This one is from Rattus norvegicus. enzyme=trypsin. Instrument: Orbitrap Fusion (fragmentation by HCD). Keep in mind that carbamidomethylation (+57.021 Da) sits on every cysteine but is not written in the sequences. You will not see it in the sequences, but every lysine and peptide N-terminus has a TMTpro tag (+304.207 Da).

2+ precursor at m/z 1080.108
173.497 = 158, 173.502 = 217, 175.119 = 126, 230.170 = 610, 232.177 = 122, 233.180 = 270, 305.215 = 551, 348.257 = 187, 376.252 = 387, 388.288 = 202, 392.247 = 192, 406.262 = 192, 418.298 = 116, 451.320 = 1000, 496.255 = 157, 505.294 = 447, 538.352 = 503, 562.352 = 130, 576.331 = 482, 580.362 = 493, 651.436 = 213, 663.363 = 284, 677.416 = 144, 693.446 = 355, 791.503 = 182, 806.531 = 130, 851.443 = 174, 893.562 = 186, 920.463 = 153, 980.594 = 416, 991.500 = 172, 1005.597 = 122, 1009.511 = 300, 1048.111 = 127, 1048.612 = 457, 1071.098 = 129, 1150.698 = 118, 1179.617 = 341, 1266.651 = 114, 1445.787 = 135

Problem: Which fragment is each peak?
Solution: 451.320 y(1); 580.362 y(2); 693.446 y(3); 806.531 y(4); 893.562 y(5); 980.594 y(6); 1150.698 y(8); 376.252 b(1); 505.294 b(2); 576.331 b(3); 663.363 b(4); 851.443 b(6); 1009.511 b(8); 1179.617 b(10); 1266.651 b(11); 562.352 y(2)-18; 920.463 b(7)-18; 991.500 b(8)-18; 348.257 a(1); 1071.098 parent-18(2+); 305.215 intact tag

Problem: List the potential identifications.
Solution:
1. AEASTSSAAVSSLIEK [secure]